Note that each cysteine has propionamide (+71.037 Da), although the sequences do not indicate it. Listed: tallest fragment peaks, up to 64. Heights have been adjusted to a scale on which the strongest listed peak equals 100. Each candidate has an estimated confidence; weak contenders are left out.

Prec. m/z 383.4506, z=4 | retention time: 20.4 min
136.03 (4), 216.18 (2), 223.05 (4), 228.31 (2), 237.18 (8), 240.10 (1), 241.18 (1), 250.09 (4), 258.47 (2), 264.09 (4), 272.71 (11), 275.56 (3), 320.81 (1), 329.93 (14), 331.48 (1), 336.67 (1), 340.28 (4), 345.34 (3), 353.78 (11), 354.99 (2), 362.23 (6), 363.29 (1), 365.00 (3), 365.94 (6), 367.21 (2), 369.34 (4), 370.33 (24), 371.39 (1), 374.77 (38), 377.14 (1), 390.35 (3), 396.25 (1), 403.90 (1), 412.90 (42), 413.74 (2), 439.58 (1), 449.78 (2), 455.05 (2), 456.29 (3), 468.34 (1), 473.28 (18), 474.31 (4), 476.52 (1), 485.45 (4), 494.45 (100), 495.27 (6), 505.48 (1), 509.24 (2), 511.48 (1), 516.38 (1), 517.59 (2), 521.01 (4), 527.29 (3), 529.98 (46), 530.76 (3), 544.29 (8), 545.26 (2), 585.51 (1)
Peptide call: KSEQAYSSFKVEK (very strong)
PTMs: none
Chemical formula: C68H107N17O23
Calculated mass: 1529.7726 Da
Matched intensity: 61%
Bonds covered: 4 of 12
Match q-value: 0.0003
Measured neutral mass: 1529.773 Da
Residues whose order the peaks leave open: K1-Q4, S8-K13
Fragment matches: 494.45: y8^2 | 529.98: y9^2 | 412.90: y7^2 | 473.28: b4 | 329.93: y8^3 | 353.78: y9^3 | 272.71: b5^2 | 544.29: b5 | 369.34: y6^2 | 136.03: imm. Y | 474.31: b4+i | 527.29: b5-NH3 | 545.26: b5+i

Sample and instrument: Sample conditions: run type: fraction series; organism: Methanosaeta and Candidatus Velamenicoccus archaeovorus (enrichment culture); material: cells; medium: methanogenic medium with limonene as carbon source; extract: 10 000 S pellet (10kS cells); fraction: gel slice 10. The protease here was trypsin. How were the spectra acquired? On LTQ Orbitrap Velos, using CID. MS2 resolution: low (0.5 m/z tolerance).